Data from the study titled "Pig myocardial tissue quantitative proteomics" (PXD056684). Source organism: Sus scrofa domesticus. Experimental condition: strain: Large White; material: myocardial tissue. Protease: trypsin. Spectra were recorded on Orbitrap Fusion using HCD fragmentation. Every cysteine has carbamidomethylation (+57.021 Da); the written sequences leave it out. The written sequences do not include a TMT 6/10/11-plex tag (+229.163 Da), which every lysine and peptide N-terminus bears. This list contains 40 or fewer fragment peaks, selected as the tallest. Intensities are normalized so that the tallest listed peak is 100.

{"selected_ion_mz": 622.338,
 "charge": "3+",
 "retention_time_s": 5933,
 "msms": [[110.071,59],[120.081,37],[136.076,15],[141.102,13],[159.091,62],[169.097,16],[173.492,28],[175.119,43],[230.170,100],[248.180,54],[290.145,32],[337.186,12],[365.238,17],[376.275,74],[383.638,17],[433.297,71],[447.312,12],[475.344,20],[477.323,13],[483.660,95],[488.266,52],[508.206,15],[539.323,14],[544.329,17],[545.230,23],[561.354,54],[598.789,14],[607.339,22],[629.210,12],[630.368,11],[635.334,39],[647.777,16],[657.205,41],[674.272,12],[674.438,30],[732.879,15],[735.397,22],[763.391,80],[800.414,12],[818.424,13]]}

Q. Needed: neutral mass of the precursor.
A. 1863.992 Da, which is the difference m/z − 1.00728 multiplied by 3.

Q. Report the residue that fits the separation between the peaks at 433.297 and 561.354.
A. The residue matching the gap of 128.057 is glutamine (Q), residue mass 128.059.

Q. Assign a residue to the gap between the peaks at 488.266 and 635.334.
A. The difference is 147.068, which corresponds to phenylalanine (F), residue mass 147.068.

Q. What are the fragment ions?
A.
- y1, 376.275
- y2, 433.297
- y3, 561.354
- y4, 674.438
- b3, 488.266
- b4, 635.334
- b5, 763.391
- y3-NH3, 544.329
- a4, 607.339
- a5, 735.397
- immonium F, 120.081
- immonium W, 159.091
- tag ion, 230.170

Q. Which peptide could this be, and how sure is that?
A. GSNFQWNQLQGK (confidence 99%)

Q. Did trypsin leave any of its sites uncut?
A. Missed sites: 0.